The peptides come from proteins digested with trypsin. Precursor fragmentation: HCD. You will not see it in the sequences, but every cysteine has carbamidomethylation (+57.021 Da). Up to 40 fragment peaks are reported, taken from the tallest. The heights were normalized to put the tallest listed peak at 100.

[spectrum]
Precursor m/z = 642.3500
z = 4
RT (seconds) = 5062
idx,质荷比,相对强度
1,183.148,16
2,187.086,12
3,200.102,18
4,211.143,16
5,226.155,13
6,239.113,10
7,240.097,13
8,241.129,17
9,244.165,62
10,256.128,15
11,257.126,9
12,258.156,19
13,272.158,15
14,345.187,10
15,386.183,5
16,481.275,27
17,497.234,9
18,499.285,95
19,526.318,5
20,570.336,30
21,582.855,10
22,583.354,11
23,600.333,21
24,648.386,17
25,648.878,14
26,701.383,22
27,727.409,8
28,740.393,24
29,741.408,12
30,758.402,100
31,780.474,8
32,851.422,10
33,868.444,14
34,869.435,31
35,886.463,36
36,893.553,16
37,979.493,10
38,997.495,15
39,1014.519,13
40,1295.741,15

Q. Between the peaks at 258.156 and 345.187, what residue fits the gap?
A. The gap amounts to 87.031; the matching residue is serine (S) at residue mass 87.032.

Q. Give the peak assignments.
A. 244.17 y2 | 499.29 y5 | 600.33 y6 | 701.38 y7 | 758.40 y8 | 886.46 y9 | 1014.52 y10 | 258.16 b2 | 345.19 b3 | 570.34 b5 | 780.47 b7 | 893.55 b8 | 526.32 b10++ | 582.86 b11++ | 1295.74 b12 | 648.39 b12++ | 741.41 b13++ | 226.16 y2-H2O | 481.28 y5-H2O | 740.39 y8-H2O | 868.44 y9-H2O | 869.44 y9-NH3 | 997.50 y10-NH3 | 241.13 b2-NH3 | 183.15 int. PL-CO | 200.10 int. AQ | 211.14 int. PL | 256.13 int. TPG | 257.13 int. QQ | 272.16 int. LTG | 386.18 int. WAQ | 583.35 b11++ iso1

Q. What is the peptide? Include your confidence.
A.
1. TRSPKPLLTGLMWAQQGTTPGTPK, probability 99%